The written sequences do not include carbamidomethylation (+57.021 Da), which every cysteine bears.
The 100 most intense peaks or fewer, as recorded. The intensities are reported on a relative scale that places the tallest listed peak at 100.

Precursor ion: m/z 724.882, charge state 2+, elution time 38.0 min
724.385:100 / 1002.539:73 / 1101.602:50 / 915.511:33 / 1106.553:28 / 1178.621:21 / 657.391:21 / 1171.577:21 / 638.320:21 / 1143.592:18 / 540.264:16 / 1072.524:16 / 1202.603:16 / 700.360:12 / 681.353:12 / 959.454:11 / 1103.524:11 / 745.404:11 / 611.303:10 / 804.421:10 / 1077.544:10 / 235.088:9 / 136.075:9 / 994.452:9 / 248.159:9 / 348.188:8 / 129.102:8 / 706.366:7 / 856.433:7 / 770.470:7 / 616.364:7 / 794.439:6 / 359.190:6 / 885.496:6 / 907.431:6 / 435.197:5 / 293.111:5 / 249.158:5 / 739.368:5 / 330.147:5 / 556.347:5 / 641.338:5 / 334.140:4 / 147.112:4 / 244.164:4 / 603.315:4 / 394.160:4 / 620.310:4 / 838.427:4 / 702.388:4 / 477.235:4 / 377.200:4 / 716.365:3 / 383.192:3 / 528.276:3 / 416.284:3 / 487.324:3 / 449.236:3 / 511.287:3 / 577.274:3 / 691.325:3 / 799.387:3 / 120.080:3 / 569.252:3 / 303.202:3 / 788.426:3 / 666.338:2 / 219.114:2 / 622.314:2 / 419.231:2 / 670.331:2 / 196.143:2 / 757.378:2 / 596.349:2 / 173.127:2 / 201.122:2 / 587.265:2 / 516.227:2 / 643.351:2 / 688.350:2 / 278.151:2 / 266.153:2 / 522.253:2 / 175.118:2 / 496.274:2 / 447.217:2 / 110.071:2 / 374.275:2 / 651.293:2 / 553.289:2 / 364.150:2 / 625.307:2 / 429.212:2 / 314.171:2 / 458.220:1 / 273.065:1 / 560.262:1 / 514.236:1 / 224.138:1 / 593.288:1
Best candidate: ISM(+15.99)VSGLEEALGVK
Certainty: 0.99
Runners-up: none
Chemical formula: C62H109N15O22S
Calculated mass: 1447.7592 Da
Intensity explained: 27%
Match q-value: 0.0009
Observed mass: 1447.749 Da
Stretches of unproven order: I1-S2, G6-L7, G12-V13
Peak identities:
y1-H2O	129.102
y1	147.112
a2	173.127
b2	201.122
y3	303.202
int(EAL)	314.171
b3-H2O	330.147
int(SM(+15.99)V)	334.140
y4	416.284
b4-H2O	429.212
y5	487.324
y6	616.364
precursor-NH3(2+)	716.365
y7	745.404
y9	915.511
y10	1002.539
y11	1101.602

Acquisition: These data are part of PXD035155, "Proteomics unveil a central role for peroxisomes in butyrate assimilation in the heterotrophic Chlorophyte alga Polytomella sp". The biological source of the sample is Polytomella sp. SAG 198.80. The digesting enzyme was trypsin. MS used: Q Exactive HF.